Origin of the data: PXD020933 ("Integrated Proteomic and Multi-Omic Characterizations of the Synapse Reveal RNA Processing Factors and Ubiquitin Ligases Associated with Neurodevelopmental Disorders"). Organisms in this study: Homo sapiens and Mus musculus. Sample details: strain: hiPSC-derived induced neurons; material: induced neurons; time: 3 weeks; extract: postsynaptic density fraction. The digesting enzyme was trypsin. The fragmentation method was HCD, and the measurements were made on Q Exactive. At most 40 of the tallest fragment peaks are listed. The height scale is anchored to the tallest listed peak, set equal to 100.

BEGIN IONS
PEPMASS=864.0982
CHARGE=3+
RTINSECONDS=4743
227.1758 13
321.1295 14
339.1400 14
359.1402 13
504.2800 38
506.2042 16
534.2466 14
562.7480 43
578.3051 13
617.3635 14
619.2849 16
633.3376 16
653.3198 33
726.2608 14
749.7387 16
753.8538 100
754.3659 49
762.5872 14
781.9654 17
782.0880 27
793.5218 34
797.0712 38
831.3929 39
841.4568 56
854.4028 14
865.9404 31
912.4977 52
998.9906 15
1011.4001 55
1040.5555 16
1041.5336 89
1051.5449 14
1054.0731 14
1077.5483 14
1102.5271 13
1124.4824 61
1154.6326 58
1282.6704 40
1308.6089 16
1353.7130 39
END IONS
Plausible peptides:
* SNHEEEVADLLAQIQ(deam)ASHITVER (95%)
Mods: deamidation on Q15; Calculated mass: 2589.2671 Da; Precursor mass error: +2.2 ppm; Matched intensity: 62%; Precursor neutral mass: 2589.273 Da; Order taken from the database: S1-N2, V7-D9, S17-H18, T20-R23
Annotated peaks: int(LL) at 227.1758, b3-H2O at 321.1295, b3 at 339.1400, y4 at 504.2800, b9^2 at 506.2042, b10^2 at 562.7480, y5 at 617.3635, b11^2 at 619.2849, y11-NH3^2 at 633.3376, b6 at 726.2608, y21^3 at 797.0712, b15-NH3^2 at 831.3929, y7 at 841.4568, y8 at 912.4977, b9 at 1011.4001, y9 at 1041.5336, b10 at 1124.4824, y10 at 1154.6326, y11 at 1282.6704, b12 at 1308.6089, y12 at 1353.7130